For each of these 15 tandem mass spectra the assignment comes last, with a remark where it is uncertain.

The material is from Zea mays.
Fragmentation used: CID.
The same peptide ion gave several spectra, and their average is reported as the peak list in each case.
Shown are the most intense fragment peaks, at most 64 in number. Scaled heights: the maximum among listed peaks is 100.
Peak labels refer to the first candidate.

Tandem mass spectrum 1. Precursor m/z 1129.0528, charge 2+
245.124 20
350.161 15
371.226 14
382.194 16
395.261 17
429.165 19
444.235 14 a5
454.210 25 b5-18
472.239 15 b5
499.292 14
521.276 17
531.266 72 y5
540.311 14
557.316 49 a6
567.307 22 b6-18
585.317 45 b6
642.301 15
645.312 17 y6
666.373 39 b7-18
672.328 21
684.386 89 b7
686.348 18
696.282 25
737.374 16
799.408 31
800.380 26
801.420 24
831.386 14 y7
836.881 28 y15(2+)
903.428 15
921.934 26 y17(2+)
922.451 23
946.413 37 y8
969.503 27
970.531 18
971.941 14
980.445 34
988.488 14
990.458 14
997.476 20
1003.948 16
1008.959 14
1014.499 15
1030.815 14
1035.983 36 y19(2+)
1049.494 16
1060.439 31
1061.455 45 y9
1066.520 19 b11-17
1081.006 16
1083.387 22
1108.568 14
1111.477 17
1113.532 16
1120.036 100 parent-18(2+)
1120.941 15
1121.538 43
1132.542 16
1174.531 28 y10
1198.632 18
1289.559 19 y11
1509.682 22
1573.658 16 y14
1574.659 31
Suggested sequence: SVLN[+0.9840]GIVNGIDIN[+0.9840]DWNPATDK
Posterior probability: 0.90
Close rivals: SVLN[+0.9840]GIVN[+0.9840]GIDINDWNPATDK, probability 0.10
Residues whose order the peaks leave open: S1-V2, L3-N4, N8-I10, P17-K21

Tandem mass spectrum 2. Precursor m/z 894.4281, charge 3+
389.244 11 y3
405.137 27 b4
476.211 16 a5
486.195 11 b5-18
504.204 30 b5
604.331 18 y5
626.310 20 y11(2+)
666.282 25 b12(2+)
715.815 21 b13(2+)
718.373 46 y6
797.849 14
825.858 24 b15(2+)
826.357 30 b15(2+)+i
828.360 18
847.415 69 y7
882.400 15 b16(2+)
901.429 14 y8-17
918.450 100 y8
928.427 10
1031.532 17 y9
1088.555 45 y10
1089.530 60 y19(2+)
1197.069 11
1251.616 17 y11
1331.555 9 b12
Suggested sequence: SAMDVPVSHFMEVYGIAENSQTIR
Posterior probability: 0.90
Residues whose order the peaks leave open: S1-D4, P6-E12, S20-Q21, T22-R24

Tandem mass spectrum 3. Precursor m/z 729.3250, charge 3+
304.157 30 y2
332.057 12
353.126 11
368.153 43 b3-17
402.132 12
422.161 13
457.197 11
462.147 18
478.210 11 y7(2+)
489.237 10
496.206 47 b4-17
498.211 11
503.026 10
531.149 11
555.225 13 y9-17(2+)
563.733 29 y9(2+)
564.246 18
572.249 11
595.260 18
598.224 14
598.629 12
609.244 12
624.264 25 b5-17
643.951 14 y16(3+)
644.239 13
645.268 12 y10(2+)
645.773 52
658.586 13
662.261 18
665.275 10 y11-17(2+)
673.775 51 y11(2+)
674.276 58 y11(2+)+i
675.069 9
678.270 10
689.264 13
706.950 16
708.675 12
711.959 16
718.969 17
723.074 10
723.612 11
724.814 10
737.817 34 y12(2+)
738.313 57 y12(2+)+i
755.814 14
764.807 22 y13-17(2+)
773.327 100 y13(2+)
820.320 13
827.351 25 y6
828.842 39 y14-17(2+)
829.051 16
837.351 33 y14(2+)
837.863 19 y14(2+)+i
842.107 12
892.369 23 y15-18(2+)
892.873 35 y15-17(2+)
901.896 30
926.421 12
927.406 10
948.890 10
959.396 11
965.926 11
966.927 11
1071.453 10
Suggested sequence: QQQQQAQGYGNQHQEEER
Posterior probability: 0.99
Residues whose order the peaks leave open: G10-N11, H13-E16, E17-R18

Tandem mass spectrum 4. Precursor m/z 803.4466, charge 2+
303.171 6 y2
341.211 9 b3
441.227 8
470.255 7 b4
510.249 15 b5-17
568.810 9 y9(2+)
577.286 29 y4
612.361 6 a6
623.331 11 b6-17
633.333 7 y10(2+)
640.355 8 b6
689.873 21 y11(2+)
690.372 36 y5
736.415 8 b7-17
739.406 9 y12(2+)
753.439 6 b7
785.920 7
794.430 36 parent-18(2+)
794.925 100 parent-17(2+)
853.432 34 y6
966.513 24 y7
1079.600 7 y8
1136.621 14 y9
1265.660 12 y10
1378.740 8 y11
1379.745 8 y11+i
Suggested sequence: QVLEGLLYLHHQR
Posterior probability: 0.99
Residues whose order the peaks leave open: Q12-R13

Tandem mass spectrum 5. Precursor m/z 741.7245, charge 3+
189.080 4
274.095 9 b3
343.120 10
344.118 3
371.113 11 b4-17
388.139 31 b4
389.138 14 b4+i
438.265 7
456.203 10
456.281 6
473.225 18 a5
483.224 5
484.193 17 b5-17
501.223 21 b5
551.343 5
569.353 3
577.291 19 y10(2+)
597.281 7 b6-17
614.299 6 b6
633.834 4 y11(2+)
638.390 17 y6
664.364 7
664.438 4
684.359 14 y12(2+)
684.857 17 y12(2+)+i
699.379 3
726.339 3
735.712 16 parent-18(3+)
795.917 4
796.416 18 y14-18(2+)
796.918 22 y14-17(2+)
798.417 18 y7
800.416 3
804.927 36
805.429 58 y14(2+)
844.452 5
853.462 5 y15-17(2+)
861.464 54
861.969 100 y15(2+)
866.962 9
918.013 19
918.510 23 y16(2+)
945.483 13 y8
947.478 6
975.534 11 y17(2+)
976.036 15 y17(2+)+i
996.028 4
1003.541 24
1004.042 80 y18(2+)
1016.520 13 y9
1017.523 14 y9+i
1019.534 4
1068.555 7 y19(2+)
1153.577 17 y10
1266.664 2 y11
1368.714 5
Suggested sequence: SEGNIIQ[+0.9840]LTIHAFC[+57.0215]PVLGPR
Posterior probability: 0.98
Residues whose order the peaks leave open: Q7-L8, P15-R20

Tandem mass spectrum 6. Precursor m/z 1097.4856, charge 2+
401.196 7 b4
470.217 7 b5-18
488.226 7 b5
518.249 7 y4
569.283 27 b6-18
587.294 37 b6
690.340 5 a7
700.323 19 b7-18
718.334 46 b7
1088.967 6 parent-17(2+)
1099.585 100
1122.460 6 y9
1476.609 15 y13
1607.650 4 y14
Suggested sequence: TAVESVMPADASC[+57.0215]EDIEVDR
Posterior probability: 0.90
Residues whose order the peaks leave open: T1-E4, P8-A11, S12-I16, E17-R20

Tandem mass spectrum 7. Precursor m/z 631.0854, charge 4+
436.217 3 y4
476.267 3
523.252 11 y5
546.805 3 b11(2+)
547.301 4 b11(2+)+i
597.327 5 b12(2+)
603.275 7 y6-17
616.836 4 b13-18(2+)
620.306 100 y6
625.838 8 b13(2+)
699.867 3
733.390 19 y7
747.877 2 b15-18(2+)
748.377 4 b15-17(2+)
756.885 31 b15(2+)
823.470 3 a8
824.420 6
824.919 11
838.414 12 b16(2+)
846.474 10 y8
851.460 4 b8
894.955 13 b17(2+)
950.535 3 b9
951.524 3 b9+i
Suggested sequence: RKPEAPTAVAATGFDYLIPSFGGR
Posterior probability: 0.90
Residues whose order the peaks leave open: R1-A8, F14-D15, F21-R24

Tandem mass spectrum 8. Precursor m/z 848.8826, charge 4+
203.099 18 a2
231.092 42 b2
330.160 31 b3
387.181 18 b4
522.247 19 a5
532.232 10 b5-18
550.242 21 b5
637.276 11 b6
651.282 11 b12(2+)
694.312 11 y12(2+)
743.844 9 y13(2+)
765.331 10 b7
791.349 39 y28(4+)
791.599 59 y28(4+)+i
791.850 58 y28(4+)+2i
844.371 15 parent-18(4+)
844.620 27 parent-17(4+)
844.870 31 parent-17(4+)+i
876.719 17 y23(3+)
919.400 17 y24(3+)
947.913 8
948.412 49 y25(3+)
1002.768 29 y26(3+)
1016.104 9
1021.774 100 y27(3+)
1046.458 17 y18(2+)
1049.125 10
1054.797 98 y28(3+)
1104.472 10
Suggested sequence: TEVGYSQGNIHDPTYEDVC[+57.0215]TGTTNHNEVVR
Posterior probability: 0.90
Residues whose order the peaks leave open: T1-E2, G8-D12, P13-D17, C19-R30

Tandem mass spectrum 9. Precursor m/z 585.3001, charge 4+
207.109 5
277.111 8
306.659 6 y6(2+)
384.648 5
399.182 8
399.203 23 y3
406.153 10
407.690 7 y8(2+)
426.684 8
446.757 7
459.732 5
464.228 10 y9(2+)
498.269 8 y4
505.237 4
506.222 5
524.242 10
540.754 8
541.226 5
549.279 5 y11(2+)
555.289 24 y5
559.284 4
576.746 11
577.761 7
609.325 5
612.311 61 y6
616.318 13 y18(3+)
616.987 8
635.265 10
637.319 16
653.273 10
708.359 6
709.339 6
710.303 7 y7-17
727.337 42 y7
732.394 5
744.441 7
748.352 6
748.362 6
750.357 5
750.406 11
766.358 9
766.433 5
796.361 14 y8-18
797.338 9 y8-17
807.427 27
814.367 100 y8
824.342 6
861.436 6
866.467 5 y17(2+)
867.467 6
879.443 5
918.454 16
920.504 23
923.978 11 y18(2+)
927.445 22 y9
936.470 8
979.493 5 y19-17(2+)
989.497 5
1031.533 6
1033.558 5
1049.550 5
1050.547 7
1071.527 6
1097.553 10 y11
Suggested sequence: Q[+0.9840]SFQDGTLHLIGLLSDGGVHSR
Posterior probability: 0.65
Close rivals: QSFQ[+0.9840]DGTLHLIGLLSDGGVHSR, probability 0.20

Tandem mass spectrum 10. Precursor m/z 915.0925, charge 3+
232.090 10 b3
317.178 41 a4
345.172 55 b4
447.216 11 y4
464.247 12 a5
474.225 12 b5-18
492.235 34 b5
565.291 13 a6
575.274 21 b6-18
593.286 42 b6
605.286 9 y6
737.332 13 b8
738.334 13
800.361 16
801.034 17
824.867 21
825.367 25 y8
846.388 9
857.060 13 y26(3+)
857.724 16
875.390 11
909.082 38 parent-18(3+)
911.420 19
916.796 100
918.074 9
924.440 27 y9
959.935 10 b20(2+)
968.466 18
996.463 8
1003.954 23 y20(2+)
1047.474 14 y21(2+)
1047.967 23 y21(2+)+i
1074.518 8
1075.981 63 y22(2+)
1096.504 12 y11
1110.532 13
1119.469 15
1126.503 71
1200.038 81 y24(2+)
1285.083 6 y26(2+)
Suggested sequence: SSGIFTGSC[+57.0215]GTALDHGVTAVGYGTENGK
Posterior probability: 0.90
Residues whose order the peaks leave open: C9-V17, T18-A19, G21-Y22, G23-T24, E25-K28

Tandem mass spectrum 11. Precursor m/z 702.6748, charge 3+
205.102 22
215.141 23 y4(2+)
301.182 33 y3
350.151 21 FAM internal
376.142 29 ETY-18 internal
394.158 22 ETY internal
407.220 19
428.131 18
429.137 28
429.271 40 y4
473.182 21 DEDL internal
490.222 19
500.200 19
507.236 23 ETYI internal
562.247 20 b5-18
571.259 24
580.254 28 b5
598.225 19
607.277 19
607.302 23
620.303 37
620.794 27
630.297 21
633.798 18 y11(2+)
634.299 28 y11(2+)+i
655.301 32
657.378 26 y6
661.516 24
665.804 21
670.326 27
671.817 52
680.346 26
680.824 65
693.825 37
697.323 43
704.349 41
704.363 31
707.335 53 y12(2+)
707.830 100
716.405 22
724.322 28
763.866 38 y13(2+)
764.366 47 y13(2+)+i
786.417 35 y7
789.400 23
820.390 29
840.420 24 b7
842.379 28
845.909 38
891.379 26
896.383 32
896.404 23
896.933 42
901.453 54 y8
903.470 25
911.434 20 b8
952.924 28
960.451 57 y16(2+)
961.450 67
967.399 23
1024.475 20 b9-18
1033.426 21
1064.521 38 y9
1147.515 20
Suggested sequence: SVETYIFAMYDEDLKPGK
Posterior probability: 0.99
Residues whose order the peaks leave open: S1-V2, E3-Y5, D13-L14, P16-K18

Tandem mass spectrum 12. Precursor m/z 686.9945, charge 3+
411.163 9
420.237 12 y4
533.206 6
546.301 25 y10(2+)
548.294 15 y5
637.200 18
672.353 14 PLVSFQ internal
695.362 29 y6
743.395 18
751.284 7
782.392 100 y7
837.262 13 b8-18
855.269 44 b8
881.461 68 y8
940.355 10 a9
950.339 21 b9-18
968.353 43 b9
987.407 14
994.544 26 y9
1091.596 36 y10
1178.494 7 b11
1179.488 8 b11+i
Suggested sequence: SMGYGEDDLPLVSFQSVSK
Posterior probability: 0.90
Residues whose order the peaks leave open: S1-D8, S16-K19

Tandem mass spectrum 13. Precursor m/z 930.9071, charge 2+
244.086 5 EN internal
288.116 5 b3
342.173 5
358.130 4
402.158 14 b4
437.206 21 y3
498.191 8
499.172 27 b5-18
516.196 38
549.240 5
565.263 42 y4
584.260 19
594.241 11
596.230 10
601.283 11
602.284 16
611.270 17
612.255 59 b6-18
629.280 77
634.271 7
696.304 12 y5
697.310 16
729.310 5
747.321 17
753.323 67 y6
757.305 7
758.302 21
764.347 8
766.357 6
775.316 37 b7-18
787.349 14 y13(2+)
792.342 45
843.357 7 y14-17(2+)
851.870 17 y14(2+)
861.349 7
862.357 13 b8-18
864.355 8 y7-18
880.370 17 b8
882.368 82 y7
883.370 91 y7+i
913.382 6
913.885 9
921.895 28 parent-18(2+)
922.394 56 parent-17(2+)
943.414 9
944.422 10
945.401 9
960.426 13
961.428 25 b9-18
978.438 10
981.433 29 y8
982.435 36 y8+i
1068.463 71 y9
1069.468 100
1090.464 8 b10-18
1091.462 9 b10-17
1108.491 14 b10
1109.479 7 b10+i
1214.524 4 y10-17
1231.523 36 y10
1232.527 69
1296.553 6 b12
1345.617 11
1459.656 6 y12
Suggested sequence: SAENN[+0.9840]LYSVEGMQFDR
Posterior probability: 0.55
Close rivals: SAENNLYSVEGMQ[+0.9840]FDR, probability 0.45

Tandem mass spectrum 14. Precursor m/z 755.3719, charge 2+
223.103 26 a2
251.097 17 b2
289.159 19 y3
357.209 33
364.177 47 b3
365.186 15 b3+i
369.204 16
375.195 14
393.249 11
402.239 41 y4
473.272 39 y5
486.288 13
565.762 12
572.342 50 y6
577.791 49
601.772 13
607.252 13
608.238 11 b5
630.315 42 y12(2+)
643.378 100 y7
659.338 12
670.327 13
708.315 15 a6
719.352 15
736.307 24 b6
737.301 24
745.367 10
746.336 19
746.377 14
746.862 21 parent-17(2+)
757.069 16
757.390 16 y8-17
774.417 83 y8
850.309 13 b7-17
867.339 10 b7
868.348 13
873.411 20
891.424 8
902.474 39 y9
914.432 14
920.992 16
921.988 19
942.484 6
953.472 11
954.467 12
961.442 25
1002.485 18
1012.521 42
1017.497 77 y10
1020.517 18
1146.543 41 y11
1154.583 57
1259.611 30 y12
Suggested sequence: SYLEN[+0.9840]QMAVALGGR
Posterior probability: 0.99
Residues whose order the peaks leave open: S1-Y2, G12-R14

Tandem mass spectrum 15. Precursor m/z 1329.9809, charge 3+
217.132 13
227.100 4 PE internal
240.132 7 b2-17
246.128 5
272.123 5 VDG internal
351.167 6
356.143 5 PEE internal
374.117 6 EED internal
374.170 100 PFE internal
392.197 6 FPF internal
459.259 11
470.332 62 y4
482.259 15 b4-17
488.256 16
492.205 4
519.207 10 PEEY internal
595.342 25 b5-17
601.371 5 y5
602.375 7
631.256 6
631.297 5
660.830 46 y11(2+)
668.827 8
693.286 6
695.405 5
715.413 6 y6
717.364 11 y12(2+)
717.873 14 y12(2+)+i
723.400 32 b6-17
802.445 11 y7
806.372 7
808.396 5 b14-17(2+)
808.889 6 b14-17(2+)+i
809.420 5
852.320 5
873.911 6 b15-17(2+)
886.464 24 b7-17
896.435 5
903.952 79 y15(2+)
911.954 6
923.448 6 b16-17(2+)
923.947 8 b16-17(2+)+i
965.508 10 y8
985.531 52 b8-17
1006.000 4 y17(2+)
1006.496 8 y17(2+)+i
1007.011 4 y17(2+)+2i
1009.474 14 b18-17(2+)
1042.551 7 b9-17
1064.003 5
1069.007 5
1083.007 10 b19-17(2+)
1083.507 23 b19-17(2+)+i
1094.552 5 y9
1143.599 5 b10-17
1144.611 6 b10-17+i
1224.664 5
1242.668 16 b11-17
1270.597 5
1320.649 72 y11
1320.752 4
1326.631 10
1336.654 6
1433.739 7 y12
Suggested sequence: QKELLQYVGTVEEDMVDGFPFEIPEEYSNMPLLK
Posterior probability: 0.90
Residues whose order the peaks leave open: Q1-D17, G18-F19, P20-E22, P24-E25, P31-K34